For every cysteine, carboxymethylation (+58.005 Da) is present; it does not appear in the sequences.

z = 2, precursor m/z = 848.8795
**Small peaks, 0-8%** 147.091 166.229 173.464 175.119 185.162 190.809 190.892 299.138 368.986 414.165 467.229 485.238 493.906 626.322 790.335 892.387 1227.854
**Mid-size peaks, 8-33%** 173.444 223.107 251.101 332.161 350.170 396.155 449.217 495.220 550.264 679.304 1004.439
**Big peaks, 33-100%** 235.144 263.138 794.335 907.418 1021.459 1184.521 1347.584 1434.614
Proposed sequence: VYSYYNLDETCIR
Probability: 99%
Lower-ranked matches: none
Modified residues: only the fixed ones
Molecular formula: C75H109N17O26S
Calculated monoisotopic mass: 1695.7450 Da
Protein match: Complement C3 (C3, Q2UVX4)
Observed mass: 1695.744 Da
Ions assigned:
y1	175.119
y3	449.217
y4	550.264
y5	679.304
y6	794.335
y7	907.418
y8	1021.459
y9	1184.521
y10	1347.584
y11	1434.614
b2	263.138
b3	350.170
b6	790.335
y8-NH3	1004.439
b3-H2O	332.161
b4-H2O	495.220
a2	235.144
internal YS-CO	223.107
internal YS	251.101
internal YSY-H2O	396.155
internal YSY	414.165

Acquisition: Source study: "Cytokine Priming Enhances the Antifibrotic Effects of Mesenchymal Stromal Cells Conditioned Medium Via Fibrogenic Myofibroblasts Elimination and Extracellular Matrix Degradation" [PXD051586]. The material is from Homo sapiens. Conditions of this sample: strain: adipose-derived mesenchymal stromal cells; material: conditioned medium; treatment: none (resting); extract: proteins retained on 3 kDa filter. Peptides were generated by digestion with trypsin. Instrument used: Orbitrap Fusion.